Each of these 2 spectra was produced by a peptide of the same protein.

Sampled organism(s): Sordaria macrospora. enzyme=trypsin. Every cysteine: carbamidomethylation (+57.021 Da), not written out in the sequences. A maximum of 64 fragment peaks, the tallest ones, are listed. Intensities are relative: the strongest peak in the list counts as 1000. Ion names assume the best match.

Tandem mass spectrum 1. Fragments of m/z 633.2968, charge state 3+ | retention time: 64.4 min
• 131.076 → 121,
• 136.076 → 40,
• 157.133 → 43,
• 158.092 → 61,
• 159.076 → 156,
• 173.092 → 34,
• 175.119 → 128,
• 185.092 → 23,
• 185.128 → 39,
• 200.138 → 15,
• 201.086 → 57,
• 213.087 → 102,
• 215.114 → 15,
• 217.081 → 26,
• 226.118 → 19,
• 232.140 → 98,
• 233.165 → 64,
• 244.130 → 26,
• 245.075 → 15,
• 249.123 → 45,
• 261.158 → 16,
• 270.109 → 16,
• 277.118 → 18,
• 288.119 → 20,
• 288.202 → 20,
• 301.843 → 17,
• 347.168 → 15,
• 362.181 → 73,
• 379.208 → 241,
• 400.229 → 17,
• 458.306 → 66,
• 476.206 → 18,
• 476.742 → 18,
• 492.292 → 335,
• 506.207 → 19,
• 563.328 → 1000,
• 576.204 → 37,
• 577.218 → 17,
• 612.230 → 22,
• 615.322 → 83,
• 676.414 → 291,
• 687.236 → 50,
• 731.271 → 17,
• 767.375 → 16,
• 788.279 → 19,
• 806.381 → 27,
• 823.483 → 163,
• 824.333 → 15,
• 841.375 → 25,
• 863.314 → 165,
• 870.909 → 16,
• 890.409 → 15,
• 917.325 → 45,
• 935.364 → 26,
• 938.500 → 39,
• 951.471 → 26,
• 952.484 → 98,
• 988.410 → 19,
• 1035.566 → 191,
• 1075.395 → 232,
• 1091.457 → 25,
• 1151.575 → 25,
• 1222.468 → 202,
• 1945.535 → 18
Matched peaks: 175.119: y1 +R, 232.140: y2 +G, 379.208: y3 +F, 492.292: y4 +I, 563.328: y5 +A, 676.414: y6 +I, 823.483: y7 +F, 938.500: y8 +D, 1035.566: y9 +P, 159.076: b2 +SA, 288.119: b3 +E, 863.314: b8, 1075.395: b10 +PD, 1222.468: b11 +F, 158.092: y1-NH3, 215.114: y2-NH3, 362.181: y3-NH3, 270.109: b3-H2O, 731.271: b7-NH3, 157.133: internal IA-CO, 173.092: internal AE-CO, 185.092: internal DP-CO, 185.128: internal IA, 201.086: internal AE, 213.087: internal DP, 233.165: internal FI-CO, 244.130: internal DK, 261.158: internal FI
Peptide: SAEGCDKDPDFIAIFGR
Estimated confidence: 99%

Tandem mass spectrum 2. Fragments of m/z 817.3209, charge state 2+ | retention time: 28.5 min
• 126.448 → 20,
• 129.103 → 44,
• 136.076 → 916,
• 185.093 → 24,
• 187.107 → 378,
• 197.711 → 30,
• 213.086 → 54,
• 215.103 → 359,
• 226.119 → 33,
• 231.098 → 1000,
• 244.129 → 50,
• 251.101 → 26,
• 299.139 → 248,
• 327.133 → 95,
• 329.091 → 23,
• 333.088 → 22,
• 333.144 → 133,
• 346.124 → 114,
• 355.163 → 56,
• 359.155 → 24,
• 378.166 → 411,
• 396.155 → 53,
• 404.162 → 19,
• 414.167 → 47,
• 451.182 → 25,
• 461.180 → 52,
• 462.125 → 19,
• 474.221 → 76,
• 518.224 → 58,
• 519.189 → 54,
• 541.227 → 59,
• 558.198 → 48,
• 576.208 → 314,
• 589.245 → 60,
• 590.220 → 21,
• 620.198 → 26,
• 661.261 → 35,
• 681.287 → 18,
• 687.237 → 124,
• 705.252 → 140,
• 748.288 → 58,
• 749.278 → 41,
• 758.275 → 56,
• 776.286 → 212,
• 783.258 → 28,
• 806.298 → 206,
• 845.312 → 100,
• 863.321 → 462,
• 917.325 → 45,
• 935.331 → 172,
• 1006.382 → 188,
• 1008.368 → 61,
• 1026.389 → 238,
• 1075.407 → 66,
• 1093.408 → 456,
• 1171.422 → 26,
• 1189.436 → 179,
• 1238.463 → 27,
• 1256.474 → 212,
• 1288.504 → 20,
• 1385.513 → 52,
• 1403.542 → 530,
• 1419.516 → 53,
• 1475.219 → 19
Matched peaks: 231.098: y2 +PD, 346.124: y3 +D, 474.221: y4 +K, 589.245: y5 +D, 749.278: y6 +C, 806.298: y7 +G, 1006.382: y9 +AE, 1093.408: y10 +S, 1256.474: y11 +Y, 215.103: b2 +DV, 378.166: b3 +Y, 541.227: b4 +Y, 1288.504: b11, 1403.542: b12 +D, 213.086: y2-H2O, 917.325: y8-H2O, 1075.407: y10-H2O, 1238.463: y11-H2O, 681.287: b6-H2O, 187.107: a2, 244.129: internal DK, 251.101: internal YS, 299.139: internal YY-CO, 327.133: internal YY, 333.088: internal GCD, 359.155: internal DKD, 396.155: internal YYS-H2O, 404.162: internal CDK, 414.167: internal YYS, 451.182: internal YSAE, 461.180: internal GCDK, 462.125: internal EGCD, 519.189: internal CDKD, 136.076: imm Y
Peptide: DVYYSAEGCDKDPD
Estimated confidence: 99%

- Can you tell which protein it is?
  Uncharacterized protein (SMACR_05495, A0A8S8ZTU5).

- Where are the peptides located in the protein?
  DVYYSAEGCDKDPD (185-198), SAEGCDKDPDFIAIFGR (189-205).

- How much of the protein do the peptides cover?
  A total of 21 of 425 residues (5%).